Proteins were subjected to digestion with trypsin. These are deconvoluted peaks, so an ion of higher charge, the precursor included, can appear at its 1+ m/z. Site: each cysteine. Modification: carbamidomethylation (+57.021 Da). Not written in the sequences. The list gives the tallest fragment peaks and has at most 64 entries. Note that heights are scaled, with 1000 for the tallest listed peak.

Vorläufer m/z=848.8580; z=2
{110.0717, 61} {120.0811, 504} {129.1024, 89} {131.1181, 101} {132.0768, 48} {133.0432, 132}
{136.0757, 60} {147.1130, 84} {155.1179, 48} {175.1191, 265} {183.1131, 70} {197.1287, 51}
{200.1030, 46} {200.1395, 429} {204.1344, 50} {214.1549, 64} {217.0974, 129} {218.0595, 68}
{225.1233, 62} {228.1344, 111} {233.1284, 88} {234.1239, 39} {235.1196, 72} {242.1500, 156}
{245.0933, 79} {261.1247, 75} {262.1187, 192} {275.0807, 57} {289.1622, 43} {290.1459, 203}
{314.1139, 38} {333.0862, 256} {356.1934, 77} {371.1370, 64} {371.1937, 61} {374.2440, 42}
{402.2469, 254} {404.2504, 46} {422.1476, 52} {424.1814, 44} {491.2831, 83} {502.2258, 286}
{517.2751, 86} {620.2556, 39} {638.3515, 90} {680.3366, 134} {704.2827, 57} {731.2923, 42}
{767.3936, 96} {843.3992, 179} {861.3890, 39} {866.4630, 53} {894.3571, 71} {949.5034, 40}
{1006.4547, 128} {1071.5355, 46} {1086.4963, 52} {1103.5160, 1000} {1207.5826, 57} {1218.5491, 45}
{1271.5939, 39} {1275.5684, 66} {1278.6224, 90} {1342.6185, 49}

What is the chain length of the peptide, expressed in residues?
It contains 13 residues.

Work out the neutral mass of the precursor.
M = (m/z − 1.00728) × 2 = 1695.701 Da.

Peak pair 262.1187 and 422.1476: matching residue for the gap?
The peaks are 160.0289 apart, matching cysteine (C) with carbamidomethylation with residue mass 160.0306.

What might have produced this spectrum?
1) FNCGDPYYYDLNR | 99%

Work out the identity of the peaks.
y(1) = 175.1191, y(2) = 289.1622, y(3) = 402.2469, y(4) = 517.2751, y(5) = 680.3366, y(6) = 843.3992, y(7) = 1006.4547, y(8) = 1103.5160, y(9) = 1218.5491, y(10) = 1275.5684, b(2) = 262.1187, b(3) = 422.1476, y(8)-NH3 = 1086.4963, b(2)-NH3 = 245.0933, a(2) = 234.1239, internal-LN-CO = 200.1395, internal-CG = 218.0595, internal-LN = 228.1344, internal-PY-CO = 233.1284, internal-PY = 261.1247, internal-NC = 275.0807, internal-CGD = 333.0862, imm F = 120.0811, imm C(cam) = 133.0432, imm Y = 136.0757

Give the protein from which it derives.
SFRICE_023162 (SFRICE_023162, A0A2H1VGF8, Spodoptera frugiperda), residues 780 to 792; it is shared, with other genes numbering 2.

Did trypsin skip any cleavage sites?
No missed sites.

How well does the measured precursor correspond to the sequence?
With a calculated m/z of 848.8567, the error comes to +1.6 ppm.

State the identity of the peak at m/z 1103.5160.
Peak at m/z 1103.5160, assigned y(8): the last 8 residues (PYYYDLNR), charge 1+.